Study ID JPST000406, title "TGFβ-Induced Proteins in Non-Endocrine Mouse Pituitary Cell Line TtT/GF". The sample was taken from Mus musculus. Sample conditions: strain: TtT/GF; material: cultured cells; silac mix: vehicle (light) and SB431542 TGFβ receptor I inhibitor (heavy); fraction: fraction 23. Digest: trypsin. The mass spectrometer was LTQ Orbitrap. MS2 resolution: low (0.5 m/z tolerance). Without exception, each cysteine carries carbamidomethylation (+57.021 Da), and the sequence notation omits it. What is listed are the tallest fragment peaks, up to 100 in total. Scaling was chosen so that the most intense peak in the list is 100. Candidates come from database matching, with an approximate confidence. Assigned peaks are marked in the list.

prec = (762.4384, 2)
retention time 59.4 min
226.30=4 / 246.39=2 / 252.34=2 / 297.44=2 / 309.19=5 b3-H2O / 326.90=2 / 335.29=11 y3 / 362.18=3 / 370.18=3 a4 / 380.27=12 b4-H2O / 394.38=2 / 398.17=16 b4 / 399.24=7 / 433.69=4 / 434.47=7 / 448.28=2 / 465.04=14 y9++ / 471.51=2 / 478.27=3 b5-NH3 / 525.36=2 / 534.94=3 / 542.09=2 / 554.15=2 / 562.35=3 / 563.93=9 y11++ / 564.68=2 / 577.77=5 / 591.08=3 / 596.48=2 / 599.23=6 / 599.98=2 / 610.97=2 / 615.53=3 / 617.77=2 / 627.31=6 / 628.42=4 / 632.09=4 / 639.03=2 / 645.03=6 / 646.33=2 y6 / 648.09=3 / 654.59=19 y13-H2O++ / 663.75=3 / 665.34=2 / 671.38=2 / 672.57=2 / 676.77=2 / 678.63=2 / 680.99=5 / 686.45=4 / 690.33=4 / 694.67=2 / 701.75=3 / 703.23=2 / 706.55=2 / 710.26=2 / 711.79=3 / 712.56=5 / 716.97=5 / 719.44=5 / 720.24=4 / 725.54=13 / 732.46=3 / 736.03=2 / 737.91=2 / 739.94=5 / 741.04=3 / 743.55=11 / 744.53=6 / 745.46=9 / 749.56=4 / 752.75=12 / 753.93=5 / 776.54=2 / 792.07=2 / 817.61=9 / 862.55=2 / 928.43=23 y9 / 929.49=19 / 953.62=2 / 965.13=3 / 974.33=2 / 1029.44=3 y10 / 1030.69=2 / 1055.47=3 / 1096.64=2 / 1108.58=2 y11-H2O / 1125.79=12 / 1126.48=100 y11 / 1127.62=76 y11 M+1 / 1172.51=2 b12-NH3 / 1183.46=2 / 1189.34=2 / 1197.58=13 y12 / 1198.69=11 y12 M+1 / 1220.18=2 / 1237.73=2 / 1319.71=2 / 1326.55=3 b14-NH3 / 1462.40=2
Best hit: TPQAPTPANLVVGPR(+6.02)
Conf.: confident, 99%
Modified residues: a heavy SILAC label on R15
Matched intensity: 52%
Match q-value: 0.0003
Precursor neutral mass: 1522.862 Da